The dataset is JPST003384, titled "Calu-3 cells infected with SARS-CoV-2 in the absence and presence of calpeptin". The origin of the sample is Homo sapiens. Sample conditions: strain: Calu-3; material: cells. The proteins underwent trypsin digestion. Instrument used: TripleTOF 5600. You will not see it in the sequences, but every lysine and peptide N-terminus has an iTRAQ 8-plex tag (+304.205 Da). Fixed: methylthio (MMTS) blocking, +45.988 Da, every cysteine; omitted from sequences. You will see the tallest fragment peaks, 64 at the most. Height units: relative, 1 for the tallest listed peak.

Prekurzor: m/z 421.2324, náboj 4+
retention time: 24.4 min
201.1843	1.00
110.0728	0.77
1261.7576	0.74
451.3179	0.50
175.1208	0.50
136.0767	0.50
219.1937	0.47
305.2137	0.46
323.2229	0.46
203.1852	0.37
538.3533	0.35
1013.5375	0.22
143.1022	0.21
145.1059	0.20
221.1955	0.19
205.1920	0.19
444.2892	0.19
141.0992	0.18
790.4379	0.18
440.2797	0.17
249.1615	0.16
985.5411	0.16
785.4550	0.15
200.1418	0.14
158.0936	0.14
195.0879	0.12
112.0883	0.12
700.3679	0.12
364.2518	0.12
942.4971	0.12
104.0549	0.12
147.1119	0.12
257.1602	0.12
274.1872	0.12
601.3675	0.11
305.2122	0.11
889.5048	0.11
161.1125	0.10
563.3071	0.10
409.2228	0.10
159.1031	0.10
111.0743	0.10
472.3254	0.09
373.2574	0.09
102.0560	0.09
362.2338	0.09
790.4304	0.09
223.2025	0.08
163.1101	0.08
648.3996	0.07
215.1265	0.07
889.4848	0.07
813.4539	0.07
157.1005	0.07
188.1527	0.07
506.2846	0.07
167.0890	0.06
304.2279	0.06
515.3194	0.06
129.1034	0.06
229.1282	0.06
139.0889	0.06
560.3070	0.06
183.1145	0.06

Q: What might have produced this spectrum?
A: HGSNIEAMSK
Estimated confidence: 99%

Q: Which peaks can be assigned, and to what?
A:
m/z 102.0560: E immonium
m/z 104.0549: M immonium
m/z 110.0728: H immonium
m/z 111.0743: H immonium+i
m/z 305.2137: intact tag
m/z 451.3179: y1
m/z 538.3533: y2
m/z 700.3679: b4
m/z 785.4550: a5
m/z 813.4539: b5
m/z 942.4971: b6
m/z 985.5411: a7
m/z 1013.5375: b7

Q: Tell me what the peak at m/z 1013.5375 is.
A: The peak at m/z 1013.5375 belongs to b7, i.e. the first 7 residues (HGSNIEA), charge 1+.